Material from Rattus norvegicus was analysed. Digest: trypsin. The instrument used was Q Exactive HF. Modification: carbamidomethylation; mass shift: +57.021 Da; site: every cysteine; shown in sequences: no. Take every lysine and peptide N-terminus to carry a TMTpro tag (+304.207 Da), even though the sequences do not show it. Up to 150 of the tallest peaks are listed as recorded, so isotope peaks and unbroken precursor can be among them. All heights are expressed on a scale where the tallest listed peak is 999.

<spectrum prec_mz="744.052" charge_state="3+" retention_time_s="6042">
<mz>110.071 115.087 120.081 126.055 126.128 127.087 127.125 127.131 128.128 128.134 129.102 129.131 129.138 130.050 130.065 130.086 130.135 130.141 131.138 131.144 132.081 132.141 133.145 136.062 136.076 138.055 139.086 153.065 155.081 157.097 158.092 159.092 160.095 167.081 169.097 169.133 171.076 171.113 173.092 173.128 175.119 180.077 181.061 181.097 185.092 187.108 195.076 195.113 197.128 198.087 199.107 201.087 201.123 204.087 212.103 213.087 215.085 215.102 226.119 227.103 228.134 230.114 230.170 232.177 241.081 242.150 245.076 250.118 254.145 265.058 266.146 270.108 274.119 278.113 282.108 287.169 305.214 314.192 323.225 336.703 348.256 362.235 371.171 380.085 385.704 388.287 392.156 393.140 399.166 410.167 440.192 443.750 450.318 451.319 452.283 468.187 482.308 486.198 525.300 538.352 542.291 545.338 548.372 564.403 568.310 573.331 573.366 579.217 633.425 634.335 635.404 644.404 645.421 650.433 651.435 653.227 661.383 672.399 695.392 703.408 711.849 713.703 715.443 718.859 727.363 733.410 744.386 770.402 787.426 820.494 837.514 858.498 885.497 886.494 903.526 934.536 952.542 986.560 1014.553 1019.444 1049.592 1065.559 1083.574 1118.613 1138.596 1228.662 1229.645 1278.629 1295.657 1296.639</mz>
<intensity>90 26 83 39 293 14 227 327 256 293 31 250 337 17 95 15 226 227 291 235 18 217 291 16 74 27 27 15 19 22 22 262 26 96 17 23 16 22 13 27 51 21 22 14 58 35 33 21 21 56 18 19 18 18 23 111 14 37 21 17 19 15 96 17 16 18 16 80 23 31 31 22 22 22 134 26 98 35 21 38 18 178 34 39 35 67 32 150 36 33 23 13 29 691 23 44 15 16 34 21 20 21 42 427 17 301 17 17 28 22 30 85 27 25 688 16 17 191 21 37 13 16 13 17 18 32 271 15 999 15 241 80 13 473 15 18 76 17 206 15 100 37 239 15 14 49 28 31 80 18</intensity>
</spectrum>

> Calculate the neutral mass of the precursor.
Multiplying (m/z − 1.00728) by 3 gives a neutral mass of 2229.134 Da.

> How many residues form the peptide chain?
The peptide has 14 residues.

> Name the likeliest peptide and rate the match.
1) GPNVDVQS[Phospho]PDWSLK [confident, 99%]

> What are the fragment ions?
- 126.128: tag reporter
- 127.125: tag reporter
- 127.131: tag reporter
- 128.128: tag reporter
- 128.134: tag reporter
- 129.131: tag reporter
- 129.138: tag reporter
- 130.135: tag reporter
- 130.141: tag reporter
- 131.138: tag reporter
- 131.144: tag reporter
- 132.141: tag reporter
- 133.145: tag reporter
- 159.092: imm W
- 160.095: imm W+i
- 173.128: int(SL-CO)
- 185.092: int(PD-CO)
- 187.108: int(VD-CO)
- 201.123: int(SL)
- 212.103: int(PN)
- 213.087: int(PD)
- 215.102: int(VD)
- 228.134: int(VQ)
- 265.058: int(S[Phospho]P)
- 274.119: int(WS)
- 305.214: tag ion
- 362.235: b1
- 380.085: int(S[Phospho]PD)
- 399.166: int(PDW)
- 451.319: y1
- 486.198: int(PDWS)
- 525.300: y6(2+)
- 545.338: a3
- 564.403: y2
- 573.331: b3
- 633.425: y3-H2O
- 644.404: a4
- 651.435: y3
- 672.399: b4
- 770.402: b5-NH3
- 787.426: b5
- 820.494: y4-NH3
- 837.514: y4
- 858.498: a6
- 886.494: b6
- 934.536: y5-H2O
- 952.542: y5
- 986.560: a7
- 1014.553: b7
- 1049.592: y6
- 1083.574: b8-H3PO4
- 1118.613: y7-H3PO4
- 1295.657: b10-H3PO4

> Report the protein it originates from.
AHNAK nucleoprotein (Ahnak, A0ABK0LFP9), residues 1135 to 1148.